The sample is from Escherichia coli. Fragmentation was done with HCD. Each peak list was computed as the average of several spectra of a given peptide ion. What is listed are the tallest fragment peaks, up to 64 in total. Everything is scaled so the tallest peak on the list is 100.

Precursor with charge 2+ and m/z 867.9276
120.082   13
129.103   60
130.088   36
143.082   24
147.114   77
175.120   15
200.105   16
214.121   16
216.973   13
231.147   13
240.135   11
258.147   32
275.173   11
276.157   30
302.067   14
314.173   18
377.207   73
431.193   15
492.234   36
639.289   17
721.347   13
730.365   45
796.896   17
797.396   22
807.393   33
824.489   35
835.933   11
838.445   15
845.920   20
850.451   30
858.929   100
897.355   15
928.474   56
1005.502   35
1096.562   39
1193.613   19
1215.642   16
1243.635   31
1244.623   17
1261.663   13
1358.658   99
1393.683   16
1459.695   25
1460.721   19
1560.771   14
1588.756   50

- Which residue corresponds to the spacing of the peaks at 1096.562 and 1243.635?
  The match is phenylalanine (F): gap 147.073, residue mass 147.068.

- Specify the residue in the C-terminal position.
  Lysine, symbol K.

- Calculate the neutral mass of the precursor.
  A neutral mass of 1733.841 Da follows from (m/z − 1.00728) × 2.

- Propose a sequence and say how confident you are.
  AAAQTMRPTPAFDTEK - 0.99

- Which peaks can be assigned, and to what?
  precursor-H2O++ = 858.929; b(13) = 1358.658; y(1) = 147.114; y(3) = 377.207; y(1)-H2O = 129.103; b(9) = 928.474; b(15) = 1588.756; b(7) = 730.365; b(11) = 1096.562; y(1)-NH3 = 130.088; y(4) = 492.234; y(9) = 1005.502; y(7) = 807.393; y(2)-H2O = 258.147; b(12) = 1243.635; y(2) = 276.157; b(14) = 1459.695; b(2) = 143.082; y(14)++ isotope = 797.396; b(14) isotope = 1460.721; y(14)++ = 796.896; b(12) isotope = 1244.623; a(12) = 1215.642; y(12) = 1393.683; int(AQ) = 200.105; b(3) = 214.121; int(PAFD) = 431.193; a(15) = 1560.771; imm F = 120.082; b(14)-H2O++ = 721.347

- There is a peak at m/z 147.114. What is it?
  At m/z 147.114: y(1), corresponding to the last residue (K), charge 1+.